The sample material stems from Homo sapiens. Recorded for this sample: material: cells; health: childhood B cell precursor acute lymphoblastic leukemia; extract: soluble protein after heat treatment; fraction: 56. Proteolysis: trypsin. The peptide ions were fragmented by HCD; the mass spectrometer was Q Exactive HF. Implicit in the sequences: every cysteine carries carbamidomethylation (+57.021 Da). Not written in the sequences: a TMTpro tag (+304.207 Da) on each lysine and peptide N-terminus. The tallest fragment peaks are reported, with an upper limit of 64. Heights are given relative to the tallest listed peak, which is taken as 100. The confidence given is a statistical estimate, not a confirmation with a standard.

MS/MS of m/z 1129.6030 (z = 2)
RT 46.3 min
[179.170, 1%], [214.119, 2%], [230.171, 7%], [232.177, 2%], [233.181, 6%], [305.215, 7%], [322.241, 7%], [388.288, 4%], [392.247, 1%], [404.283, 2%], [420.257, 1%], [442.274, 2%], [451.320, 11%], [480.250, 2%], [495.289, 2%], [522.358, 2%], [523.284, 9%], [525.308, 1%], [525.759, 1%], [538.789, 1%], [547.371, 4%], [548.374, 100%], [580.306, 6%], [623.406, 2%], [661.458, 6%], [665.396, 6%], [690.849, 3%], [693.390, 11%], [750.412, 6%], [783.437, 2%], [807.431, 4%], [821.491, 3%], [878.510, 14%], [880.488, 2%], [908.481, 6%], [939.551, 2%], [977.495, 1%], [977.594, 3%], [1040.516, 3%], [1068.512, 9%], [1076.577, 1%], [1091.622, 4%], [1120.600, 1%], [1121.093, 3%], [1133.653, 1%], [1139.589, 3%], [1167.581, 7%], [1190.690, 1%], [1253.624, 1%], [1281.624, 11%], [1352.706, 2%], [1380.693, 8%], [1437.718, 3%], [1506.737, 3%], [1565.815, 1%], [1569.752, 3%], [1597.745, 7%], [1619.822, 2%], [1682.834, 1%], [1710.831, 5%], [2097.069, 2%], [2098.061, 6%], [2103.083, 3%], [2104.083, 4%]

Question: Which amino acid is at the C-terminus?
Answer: K = lysine.

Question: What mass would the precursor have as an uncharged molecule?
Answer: Neutral mass = 2 × (m/z − 1.00728) = 2257.191 Da.

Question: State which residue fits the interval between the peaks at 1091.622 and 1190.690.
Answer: A gap of 99.068 fits valine (V), residue mass 99.068.

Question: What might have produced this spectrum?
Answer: W(diox)GLGGTCVNVGCIPK
Probability correct: 0.90

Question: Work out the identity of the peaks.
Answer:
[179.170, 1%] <n/a>, [214.119, 2%] <int VN>, [230.171, 7%] <n/a>, [232.177, 2%] <n/a>, [233.181, 6%] <n/a>, [305.215, 7%] <cleaved tag>, [322.241, 7%] <n/a>, [388.288, 4%] <n/a>, [392.247, 1%] <n/a>, [404.283, 2%] <n/a>, [420.257, 1%] <n/a>, [442.274, 2%] <n/a>, [451.320, 11%] <y1>, [480.250, 2%] <n/a>, [495.289, 2%] <a1>, [522.358, 2%] <n/a>, [523.284, 9%] <b1>, [525.308, 1%] <n/a>, [525.759, 1%] <n/a>, [538.789, 1%] <n/a>, [547.371, 4%] <n/a>, [548.374, 100%] <y2>, [580.306, 6%] <b2>, [623.406, 2%] <n/a>, [661.458, 6%] <y3>, [665.396, 6%] <a3>, [690.849, 3%] <n/a>, [693.390, 11%] <b3>, [750.412, 6%] <b4>, [783.437, 2%] <n/a>, [807.431, 4%] <b5>, [821.491, 3%] <y4>, [878.510, 14%] <y5>, [880.488, 2%] <a6>, [908.481, 6%] <b6>, [939.551, 2%] <n/a>, [977.495, 1%] <n/a>, [977.594, 3%] <n/a>, [1040.516, 3%] <a7>, [1068.512, 9%] <b7>, [1076.577, 1%] <n/a>, [1091.622, 4%] <y7>, [1120.600, 1%] <prec-H2O++>, [1121.093, 3%] <prec-NH3++>, [1133.653, 1%] <n/a>, [1139.589, 3%] <a8>, [1167.581, 7%] <b8>, [1190.690, 1%] <y8>, [1253.624, 1%] <a9>, [1281.624, 11%] <b9>, [1352.706, 2%] <a10>, [1380.693, 8%] <b10>, [1437.718, 3%] <b11>, [1506.737, 3%] <n/a>, [1565.815, 1%] <y12>, [1569.752, 3%] <a12>, [1597.745, 7%] <b12>, [1619.822, 2%] <n/a>, [1682.834, 1%] <a13>, [1710.831, 5%] <b13>, [2097.069, 2%] <n/a>, [2098.061, 6%] <n/a>, [2103.083, 3%] <n/a>, [2104.083, 4%] <n/a>